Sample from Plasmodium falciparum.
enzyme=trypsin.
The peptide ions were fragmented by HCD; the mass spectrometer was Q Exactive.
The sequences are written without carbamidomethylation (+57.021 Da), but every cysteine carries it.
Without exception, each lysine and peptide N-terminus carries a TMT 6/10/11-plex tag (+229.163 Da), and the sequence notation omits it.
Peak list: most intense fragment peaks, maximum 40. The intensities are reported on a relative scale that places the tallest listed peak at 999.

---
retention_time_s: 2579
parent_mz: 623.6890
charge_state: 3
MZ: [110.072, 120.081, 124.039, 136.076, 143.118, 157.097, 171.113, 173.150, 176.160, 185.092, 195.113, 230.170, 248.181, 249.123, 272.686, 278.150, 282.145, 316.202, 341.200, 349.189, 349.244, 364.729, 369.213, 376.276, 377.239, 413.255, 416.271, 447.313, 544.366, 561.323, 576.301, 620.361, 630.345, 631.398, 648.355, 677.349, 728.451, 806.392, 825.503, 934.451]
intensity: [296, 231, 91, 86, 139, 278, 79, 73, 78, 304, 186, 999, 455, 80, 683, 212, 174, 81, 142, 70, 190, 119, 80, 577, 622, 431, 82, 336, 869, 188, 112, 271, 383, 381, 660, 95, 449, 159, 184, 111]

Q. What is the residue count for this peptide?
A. The peptide has 14 residues.

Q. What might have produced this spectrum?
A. FPSSPPTTPPSPAK
Confidence: near certain
Competing matches: none in contention

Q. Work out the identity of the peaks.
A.
m/z 230.170: intact tag
m/z 544.366: y3
m/z 272.686: y3²⁺
m/z 648.355: b4
m/z 377.239: b1
m/z 376.276: y1
m/z 728.451: y5
m/z 413.255: y6²⁺
m/z 630.345: b4-H2O
m/z 631.398: y4
m/z 447.313: y2
m/z 185.092: PS internal
m/z 157.097: PS-CO internal
m/z 620.361: a4
m/z 120.081: imm. F
m/z 349.244: a1
m/z 561.323: b3
m/z 195.113: PP internal
m/z 825.503: y6
m/z 282.145: SPP internal
m/z 364.729: y5²⁺
m/z 316.202: y4²⁺

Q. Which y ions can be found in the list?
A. y1, y2, y3, y4, y5 and y6.

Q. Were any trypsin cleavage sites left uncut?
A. No site was missed.

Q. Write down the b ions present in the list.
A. b1, b3 and b4.